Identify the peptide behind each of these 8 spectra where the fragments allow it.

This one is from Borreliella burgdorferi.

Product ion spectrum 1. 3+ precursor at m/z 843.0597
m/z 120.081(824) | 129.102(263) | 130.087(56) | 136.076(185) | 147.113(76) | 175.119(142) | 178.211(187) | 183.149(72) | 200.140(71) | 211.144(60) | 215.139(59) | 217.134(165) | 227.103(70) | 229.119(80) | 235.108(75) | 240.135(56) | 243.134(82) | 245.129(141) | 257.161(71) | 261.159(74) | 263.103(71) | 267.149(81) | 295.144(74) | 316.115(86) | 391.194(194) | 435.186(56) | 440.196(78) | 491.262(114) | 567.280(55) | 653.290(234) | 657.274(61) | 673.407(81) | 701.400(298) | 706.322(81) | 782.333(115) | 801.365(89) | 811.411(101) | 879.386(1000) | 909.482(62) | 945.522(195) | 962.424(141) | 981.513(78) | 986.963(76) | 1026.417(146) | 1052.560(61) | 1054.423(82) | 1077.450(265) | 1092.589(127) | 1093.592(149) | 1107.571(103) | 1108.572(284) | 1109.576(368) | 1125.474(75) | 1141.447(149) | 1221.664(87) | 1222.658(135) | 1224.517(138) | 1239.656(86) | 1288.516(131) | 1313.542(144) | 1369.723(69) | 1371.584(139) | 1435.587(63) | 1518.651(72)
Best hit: KQSFPIPFFFFDM(ox)PEFDSER
Match confidence: very high, 99%
PTMs: oxidation on M13 | Theoretical neutral mass: 2526.1566 Da | Mass error: +0.3 ppm | Bonds covered: 13 of 19
Fragment ions:
* 120.081 = b2-18^2+
* 175.119 = y1
* 183.149 = PI-28 internal
* 211.144 = PI internal
* 217.134 = FP-28 internal
* 227.103 = PE internal
* 235.108 = SF internal
* 240.135 = b2-17
* 245.129 = FP internal
* 257.161 = b2
* 263.103 = FD internal
* 267.149 = FF-28 internal
* 295.144 = FF internal
* 391.194 = y3
* 440.196 = y7^2+
* 491.262 = b4
* 653.290 = y5
* 673.407 = a6
* 701.400 = b6
* 782.333 = y6
* 801.365 = PFFFFD internal
* 879.386 = y7
* 945.522 = b8
* 962.424 = y8-64
* 1026.417 = y8
* 1077.450 = y9-64
* 1092.589 = b9
* 1093.592 = b9 iso1
* 1141.447 = y9
* 1224.517 = y10-64
* 1239.656 = b10
* 1288.516 = y10
* 1371.584 = y11-64
* 1435.587 = y11
* 1518.651 = y12-64

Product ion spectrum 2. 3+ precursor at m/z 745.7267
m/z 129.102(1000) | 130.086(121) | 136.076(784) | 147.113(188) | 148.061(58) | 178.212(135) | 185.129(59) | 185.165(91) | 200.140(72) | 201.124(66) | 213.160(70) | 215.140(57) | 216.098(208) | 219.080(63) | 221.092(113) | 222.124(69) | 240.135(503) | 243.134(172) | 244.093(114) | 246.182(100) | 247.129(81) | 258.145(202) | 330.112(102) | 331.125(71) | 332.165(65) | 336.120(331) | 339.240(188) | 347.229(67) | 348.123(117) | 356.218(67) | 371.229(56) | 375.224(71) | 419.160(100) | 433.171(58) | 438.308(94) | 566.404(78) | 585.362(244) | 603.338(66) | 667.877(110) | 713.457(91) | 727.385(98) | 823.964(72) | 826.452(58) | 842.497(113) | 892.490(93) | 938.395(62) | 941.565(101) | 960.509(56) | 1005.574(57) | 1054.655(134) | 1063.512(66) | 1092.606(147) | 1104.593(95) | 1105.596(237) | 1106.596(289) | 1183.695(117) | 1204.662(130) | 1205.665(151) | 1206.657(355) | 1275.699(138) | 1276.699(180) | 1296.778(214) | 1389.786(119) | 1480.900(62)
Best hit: YGDAAEM(ox)AILELVEKPLKVE as its M+1 isotope
Match confidence: very high, 99%
PTMs: oxidation on M7 | Theoretical neutral mass: 2233.1552 Da | Bonds covered: 13 of 19
Fragment ions:
* 136.076 = Imm-Y
* 148.061 = y1
* 221.092 = b2
* 244.093 = GDA internal
* 247.129 = y2
* 330.112 = AEM(ox)-18 internal
* 332.165 = M(ox)AI internal
* 336.120 = b3
* 339.240 = KPL internal
* 348.123 = AEM(ox) internal
* 356.218 = ILE internal
* 375.224 = y3
* 419.160 = AAEM(ox) internal
* 438.308 = PLKV internal
* 585.362 = y5
* 713.457 = y6
* 842.497 = y7
* 938.395 = b9
* 941.565 = y8
* 1054.655 = y9
* 1183.695 = y10
* 1296.778 = y11
* 1480.900 = y13

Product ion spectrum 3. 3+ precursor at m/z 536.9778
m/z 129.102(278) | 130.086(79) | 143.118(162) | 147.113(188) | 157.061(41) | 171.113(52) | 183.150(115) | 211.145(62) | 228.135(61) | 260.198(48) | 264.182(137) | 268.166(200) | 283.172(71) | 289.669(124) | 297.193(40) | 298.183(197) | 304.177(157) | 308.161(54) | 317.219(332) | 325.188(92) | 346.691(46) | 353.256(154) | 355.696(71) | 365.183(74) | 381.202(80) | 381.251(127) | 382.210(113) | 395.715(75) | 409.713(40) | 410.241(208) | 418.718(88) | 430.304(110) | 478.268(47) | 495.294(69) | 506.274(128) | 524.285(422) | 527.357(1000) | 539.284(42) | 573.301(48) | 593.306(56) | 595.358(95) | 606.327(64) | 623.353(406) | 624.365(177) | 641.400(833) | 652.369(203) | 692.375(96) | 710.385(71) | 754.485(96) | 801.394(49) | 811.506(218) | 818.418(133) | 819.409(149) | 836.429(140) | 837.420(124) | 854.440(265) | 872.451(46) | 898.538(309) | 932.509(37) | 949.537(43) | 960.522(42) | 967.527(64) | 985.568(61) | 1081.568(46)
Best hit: (pyro)-EGLKNVSSGINPIGIK as its M+1 isotope
Match confidence: very high, 99%
PTMs: cyclisation to pyroglutamate on the N-terminus | Theoretical neutral mass: 1606.9043 Da | Bonds covered: 12 of 15
Fragment ions:
* 129.102 = y1-18
* 130.086 = y1-17
* 143.118 = GL-28 internal
* 147.113 = y1
* 171.113 = GL internal
* 183.150 = PI-28 internal
* 211.145 = PI internal
* 228.135 = IN internal
* 260.198 = y2
* 264.182 = y5^2+
* 268.166 = PIG internal
* 317.219 = y3
* 325.188 = INP internal
* 346.691 = b7-18^2+
* 355.696 = b7^2+
* 381.251 = PIGI internal
* 382.210 = GINP internal
* 410.241 = b4
* 418.718 = b9-18^2+
* 430.304 = y4
* 506.274 = b5-18
* 524.285 = b5
* 527.357 = y5
* 595.358 = a6
* 606.327 = b6-17
* 623.353 = b6
* 624.365 = b6 iso1
* 641.400 = y6
* 692.375 = b7-18
* 710.385 = b7
* 754.485 = y7
* 811.506 = y8
* 836.429 = b9-18
* 837.420 = b9-17
* 854.440 = b9
* 898.538 = y9
* 967.527 = b10
* 985.568 = y10
* 1081.568 = b11

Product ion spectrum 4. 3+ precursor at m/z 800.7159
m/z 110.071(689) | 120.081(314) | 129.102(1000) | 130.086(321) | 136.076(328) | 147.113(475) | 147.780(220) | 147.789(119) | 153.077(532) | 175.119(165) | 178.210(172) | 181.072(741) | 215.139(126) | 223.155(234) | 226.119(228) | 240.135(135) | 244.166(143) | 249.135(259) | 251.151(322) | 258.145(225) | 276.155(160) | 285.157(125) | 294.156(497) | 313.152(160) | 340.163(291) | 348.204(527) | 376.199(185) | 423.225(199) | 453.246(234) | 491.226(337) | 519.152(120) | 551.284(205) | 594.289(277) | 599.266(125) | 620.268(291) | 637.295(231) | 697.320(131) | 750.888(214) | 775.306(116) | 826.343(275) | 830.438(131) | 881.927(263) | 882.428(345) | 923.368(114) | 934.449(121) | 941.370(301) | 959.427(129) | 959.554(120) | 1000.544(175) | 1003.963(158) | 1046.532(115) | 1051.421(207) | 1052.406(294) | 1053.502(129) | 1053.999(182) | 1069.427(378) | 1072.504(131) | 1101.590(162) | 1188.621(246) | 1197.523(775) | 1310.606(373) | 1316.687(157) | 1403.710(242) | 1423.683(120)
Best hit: (ac)-HLVDEPQNLIKQN(deam)C(cam)DQFEK as its M+2 isotope
Match confidence: high, 85%
Other possibilities: (ac)-HLVDEPQN(deam)LIKQN(deam)C(cam)DQFEK as its M+1 isotope - very low, 5%
Either deamidation, or the instrument picked a heavier isotope.
PTMs: acetylation on the N-terminus, deamidation on N13 and carbamidomethylation on C14 | Theoretical neutral mass: 2397.1271 Da | Bonds covered: 13 of 18
Fragment ions for the first candidate:
* 110.071 = Imm-H
* 120.081 = Imm-F
* 129.102 = y1-18
* 130.086 = y1-17
* 147.113 = y1
* 258.145 = y2-18
* 276.155 = y2
* 340.163 = PQN internal
* 423.225 = y3
* 453.246 = PQNL internal
* 519.152 = QN(deam)C(cam)D internal
* 551.284 = y4
* 599.266 = y9^2+
* 826.343 = y6
* 881.927 = y14^2+
* 882.428 = y14^2+ iso1
* 941.370 = y7
* 1003.963 = y16^2+
* 1051.421 = y8-18
* 1052.406 = y8-17
* 1053.502 = y17^2+
* 1053.999 = y17^2+ iso1
* 1069.427 = y8
* 1197.523 = y9
* 1310.606 = y10
* 1423.683 = y11

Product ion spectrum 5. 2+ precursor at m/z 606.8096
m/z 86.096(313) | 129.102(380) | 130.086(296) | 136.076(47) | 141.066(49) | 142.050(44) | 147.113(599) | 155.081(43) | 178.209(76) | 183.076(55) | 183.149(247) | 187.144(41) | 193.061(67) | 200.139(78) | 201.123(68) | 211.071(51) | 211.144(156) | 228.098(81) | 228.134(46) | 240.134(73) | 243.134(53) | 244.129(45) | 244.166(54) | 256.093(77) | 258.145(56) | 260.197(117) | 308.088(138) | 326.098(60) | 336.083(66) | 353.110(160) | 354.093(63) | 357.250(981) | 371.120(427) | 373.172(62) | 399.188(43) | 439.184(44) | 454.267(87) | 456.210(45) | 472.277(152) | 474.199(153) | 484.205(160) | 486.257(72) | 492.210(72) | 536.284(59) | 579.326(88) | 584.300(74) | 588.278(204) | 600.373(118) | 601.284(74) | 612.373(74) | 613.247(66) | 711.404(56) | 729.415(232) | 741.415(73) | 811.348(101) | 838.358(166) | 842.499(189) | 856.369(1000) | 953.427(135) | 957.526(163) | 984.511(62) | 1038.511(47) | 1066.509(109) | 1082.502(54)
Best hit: no peptide assigned

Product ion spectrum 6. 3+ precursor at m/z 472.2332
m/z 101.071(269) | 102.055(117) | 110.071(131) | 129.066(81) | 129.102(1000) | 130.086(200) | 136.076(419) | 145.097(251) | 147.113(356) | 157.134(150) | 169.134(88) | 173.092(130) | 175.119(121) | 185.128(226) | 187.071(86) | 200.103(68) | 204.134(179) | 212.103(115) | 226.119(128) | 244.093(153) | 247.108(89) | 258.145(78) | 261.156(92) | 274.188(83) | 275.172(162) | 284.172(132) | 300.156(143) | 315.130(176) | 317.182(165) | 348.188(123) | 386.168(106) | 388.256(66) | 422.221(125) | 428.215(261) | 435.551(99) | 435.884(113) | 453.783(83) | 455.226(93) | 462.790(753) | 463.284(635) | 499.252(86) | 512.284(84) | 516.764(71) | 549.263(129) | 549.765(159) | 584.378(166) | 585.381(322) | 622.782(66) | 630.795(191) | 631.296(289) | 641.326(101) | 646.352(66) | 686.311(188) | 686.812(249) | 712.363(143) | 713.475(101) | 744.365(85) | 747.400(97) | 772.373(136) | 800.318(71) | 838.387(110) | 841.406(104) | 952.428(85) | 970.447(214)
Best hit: (ac)-TATKEEAEEVHK as its M+1 isotope
Match confidence: very high, 99%
PTMs: acetylation on the N-terminus | Theoretical neutral mass: 1412.6783 Da | Bonds covered: 7 of 11
Fragment ions:
* 102.055 = Imm-E
* 110.071 = Imm-H
* 129.102 = y1-18
* 130.086 = y1-17
* 147.113 = y1
* 284.172 = y2
* 512.284 = y4
* 641.326 = y5
* 712.363 = y6
* 841.406 = y7
* 970.447 = y8

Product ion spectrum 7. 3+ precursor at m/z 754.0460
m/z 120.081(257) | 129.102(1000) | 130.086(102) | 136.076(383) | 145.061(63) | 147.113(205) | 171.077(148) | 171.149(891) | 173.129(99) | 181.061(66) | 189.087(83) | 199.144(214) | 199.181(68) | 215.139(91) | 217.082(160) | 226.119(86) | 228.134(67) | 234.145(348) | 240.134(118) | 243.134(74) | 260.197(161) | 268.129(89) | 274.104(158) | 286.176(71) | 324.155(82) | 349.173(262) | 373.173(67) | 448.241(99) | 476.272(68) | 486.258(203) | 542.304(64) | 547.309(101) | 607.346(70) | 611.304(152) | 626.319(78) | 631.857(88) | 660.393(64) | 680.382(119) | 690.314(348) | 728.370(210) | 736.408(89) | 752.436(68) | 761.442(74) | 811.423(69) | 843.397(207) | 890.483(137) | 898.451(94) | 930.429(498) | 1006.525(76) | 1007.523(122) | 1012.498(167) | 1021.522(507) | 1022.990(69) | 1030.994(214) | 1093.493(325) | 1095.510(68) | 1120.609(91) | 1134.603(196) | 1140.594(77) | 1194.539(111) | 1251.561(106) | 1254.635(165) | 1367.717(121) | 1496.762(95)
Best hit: VVSESNFEINKNSSLYVDSK as its M+1 isotope
Match confidence: high, 90%
PTMs: none | Theoretical neutral mass: 2258.1067 Da | Bonds covered: 14 of 19
Fragment ions:
* 120.081 = Imm-F
* 129.102 = y1-18
* 130.086 = y1-17
* 136.076 = Imm-Y
* 147.113 = y1
* 171.149 = a2
* 199.144 = b2
* 234.145 = y2
* 286.176 = b3
* 349.173 = y3
* 448.241 = y4
* 611.304 = y5
* 811.423 = y7
* 898.451 = y8
* 1012.498 = y9
* 1030.994 = y18^2+
* 1140.594 = y10
* 1254.635 = y11
* 1367.717 = y12
* 1496.762 = y13

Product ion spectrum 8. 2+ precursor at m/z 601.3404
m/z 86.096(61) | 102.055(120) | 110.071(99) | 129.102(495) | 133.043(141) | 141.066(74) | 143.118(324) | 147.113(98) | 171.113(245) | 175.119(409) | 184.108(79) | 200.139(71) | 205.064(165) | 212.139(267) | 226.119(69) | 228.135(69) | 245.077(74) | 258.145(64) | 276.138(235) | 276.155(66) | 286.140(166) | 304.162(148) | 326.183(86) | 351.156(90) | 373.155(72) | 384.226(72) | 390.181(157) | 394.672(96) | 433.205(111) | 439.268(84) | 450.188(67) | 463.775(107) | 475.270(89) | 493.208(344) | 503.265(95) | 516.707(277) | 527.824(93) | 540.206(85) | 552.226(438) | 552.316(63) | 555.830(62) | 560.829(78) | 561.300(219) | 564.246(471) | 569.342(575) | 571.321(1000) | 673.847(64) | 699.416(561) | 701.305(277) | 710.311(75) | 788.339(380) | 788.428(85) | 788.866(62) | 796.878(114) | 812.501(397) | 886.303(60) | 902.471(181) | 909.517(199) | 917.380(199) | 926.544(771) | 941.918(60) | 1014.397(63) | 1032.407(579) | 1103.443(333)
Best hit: M(ox)KNIKPLADR
Match confidence: very high, 99%
PTMs: oxidation on M1 | Theoretical neutral mass: 1200.6649 Da | Mass error: +1.1 ppm | Bonds covered: 6 of 9
Fragment ions:
* 86.096 = Imm-L/I
* 175.119 = y1
* 212.139 = b2-64
* 276.138 = b2
* 326.183 = b3-64
* 373.155 = b3-17
* 390.181 = b3
* 439.268 = b4-64
* 463.775 = y8^2+
* 475.270 = a4
* 503.265 = b4
* 527.824 = y9^2+
* 569.342 = precursor-64^2+
* 571.321 = y5
* 699.416 = y6
* 812.501 = y7
* 909.517 = y8-17
* 926.544 = y8